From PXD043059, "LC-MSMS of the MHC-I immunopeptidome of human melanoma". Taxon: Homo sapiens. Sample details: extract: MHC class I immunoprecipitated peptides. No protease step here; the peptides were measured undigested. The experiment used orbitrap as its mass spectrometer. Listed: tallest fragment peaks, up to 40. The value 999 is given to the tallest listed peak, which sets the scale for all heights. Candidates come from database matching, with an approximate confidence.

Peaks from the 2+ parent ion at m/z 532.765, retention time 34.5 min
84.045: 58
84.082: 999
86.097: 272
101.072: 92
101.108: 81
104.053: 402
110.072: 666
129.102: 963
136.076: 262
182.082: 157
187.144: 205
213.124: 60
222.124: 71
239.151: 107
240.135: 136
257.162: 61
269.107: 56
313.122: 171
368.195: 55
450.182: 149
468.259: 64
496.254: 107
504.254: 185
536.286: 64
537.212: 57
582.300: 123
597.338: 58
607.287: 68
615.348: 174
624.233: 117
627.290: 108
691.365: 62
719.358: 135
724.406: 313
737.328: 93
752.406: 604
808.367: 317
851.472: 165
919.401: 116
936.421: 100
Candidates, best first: {"KQALSSHMY": "99%"}
PTMs: none
Elemental formula: C46H73N13O14S
Theoretical neutral mass: 1063.5121 Da
Explained intensity: 69%
Cleavages seen: 7 of 8
Species: Homo sapiens
Explained peaks:
84.045: 58 "imm Q-17"
84.082: 999 "imm K-17"
86.097: 272 "imm L/I"
101.072: 92 "imm Q"
101.108: 81 "a1"
104.053: 402 "imm M"
110.072: 666 "imm H"
129.102: 963 "none"
136.076: 262 "imm Y"
182.082: 157 "y1"
187.144: 205 "none"
213.124: 60 "none"
222.124: 71 "none"
239.151: 107 "b2-18"
240.135: 136 "b2-17"
257.162: 61 "b2"
269.107: 56 "y4^2"
313.122: 171 "y2"
368.195: 55 "b7-17^2"
450.182: 149 "y3"
468.259: 64 "none"
496.254: 107 "none"
504.254: 185 "none"
536.286: 64 "none"
537.212: 57 "y4"
582.300: 123 "none"
597.338: 58 "b6-18"
607.287: 68 "none"
615.348: 174 "b6"
624.233: 117 "none"
627.290: 108 "none"
691.365: 62 "none"
719.358: 135 "none"
724.406: 313 "a7"
737.328: 93 "y6"
752.406: 604 "b7"
808.367: 317 "y7"
851.472: 165 "none"
919.401: 116 "y8-17"
936.421: 100 "y8"